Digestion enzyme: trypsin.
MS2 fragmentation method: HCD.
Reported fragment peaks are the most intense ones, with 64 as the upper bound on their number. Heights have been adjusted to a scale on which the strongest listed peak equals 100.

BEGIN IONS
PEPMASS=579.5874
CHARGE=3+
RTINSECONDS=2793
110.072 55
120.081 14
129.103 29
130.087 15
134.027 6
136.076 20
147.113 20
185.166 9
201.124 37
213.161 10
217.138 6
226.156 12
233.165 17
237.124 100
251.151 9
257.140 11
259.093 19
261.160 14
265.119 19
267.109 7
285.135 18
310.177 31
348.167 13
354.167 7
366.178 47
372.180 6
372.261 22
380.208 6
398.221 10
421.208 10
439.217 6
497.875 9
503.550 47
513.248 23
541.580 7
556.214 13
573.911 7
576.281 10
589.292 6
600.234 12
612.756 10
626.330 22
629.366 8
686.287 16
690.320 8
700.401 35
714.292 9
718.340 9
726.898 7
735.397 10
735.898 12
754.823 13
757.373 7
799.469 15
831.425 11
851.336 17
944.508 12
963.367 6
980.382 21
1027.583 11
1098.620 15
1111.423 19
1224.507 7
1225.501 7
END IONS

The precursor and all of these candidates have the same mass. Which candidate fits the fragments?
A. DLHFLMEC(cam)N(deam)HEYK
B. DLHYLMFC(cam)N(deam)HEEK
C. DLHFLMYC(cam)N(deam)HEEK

Answer: A
For the b and y ions, the match counts are 17 for A, 5 for B and 12 for C.

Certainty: confident
Ion assignments: immonium H (110.07) | immonium F (120.08) | y1-18 (129.10) | y1-17 (130.09) | immonium Y (136.08) | y1 (147.11) | a2 (201.12) | FL-28 internal (233.17) | LH internal (251.15) | HF-28 internal (257.14) | FL internal (261.16) | HE internal (267.11) | HF internal (285.14) | y2 (310.18) | b3-18 (348.17) | b3 (366.18) | LHF internal (398.22) | y3-18 (421.21) | y3 (439.22) | y11(3+) (503.55) | b4 (513.25) | y8(2+) (556.21) | precursor-17(3+) (573.91) | y4 (576.28) | y9(2+) (612.76) | b5 (626.33) | y10(2+) (686.29) | b11(2+) (714.29) | y11(2+) (754.82) | b6 (757.37) | y6 (851.34) | y7 (980.38) | y8 (1111.42) | y9 (1224.51) | y9 iso1 (1225.50)